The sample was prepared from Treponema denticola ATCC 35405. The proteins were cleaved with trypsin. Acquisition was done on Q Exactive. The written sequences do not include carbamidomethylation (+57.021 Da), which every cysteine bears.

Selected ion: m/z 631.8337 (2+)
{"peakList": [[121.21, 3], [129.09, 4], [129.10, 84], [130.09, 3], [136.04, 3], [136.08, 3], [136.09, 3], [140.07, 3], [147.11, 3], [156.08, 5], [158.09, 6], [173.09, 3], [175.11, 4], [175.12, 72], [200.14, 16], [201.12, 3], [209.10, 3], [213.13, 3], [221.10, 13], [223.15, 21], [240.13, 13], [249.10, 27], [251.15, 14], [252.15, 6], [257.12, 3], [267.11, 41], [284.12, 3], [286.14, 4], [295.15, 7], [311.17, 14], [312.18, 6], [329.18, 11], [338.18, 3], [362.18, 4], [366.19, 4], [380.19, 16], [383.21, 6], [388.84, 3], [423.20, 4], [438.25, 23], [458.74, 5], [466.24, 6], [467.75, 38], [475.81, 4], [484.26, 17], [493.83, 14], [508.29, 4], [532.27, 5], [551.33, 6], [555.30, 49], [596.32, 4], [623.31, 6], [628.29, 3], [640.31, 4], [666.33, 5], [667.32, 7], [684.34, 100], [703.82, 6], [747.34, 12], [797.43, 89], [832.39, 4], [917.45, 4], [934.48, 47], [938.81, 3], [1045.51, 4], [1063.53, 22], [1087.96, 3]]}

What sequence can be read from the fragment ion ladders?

The precursor at m/z 631.8337 with charge 2+ has a neutral mass of 1261.653 Da.

y ladder, starting at 19.018 for water plus a proton, read from the C-terminus:
y1 175.12: +156.10 = R
y2 312.18: +137.06 = H
y3 383.21: +71.03 = A
y4 484.26: +101.05 = T
y5 555.30: +71.04 = A
y6 684.34: +129.04 = E
y7 797.43: +113.09 = L/I
y8 934.48: +137.05 = H
y9 1063.53: +129.05 = E
From the end of the y ladder to the whole peptide (MH+): 199.13 = maybe A + K; order not shown

Here is the b series, read from the N-terminus and starting from a proton (1.007):
b2 200.14: +199.13 = maybe A + K; order not shown
b3 329.18: +129.04 = E
b4 466.24: +137.06 = H

Combined: <gap 199.13>EHLEATAHR. These steps give only the mass of each gap. Read L as L or I.

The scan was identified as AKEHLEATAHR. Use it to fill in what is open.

AK accounts for the 199.13 gap (calc. 199.132).
The peptide's calculated mass is 1261.653 Da.

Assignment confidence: 0.99
Peaks accounted for: y1-NH3 158.09, internal-AT 173.09, y1 175.12, b2 200.14, internal-AH 209.10, internal-HL-CO 223.15, internal-EH-H2O 249.10, internal-HL 251.15, internal-EH 267.11, y2-NH3 295.15, b3-H2O 311.17, y2 312.18, b3 329.18, internal-EHL-H2O 362.18, y3-NH3 366.19, internal-EHL 380.19, y3 383.21, a4 438.25, y8-H2O++ 458.74, b4 466.24, y8++ 467.75, y4 484.26, internal-KEHL 508.29, y9++ 532.27, y5 555.30, y10++ 596.32, y6-H2O 666.33, y6-NH3 667.32, y6 684.34, y7 797.43, y8-NH3 917.45, y8 934.48, y9-H2O 1045.51, y9 1063.53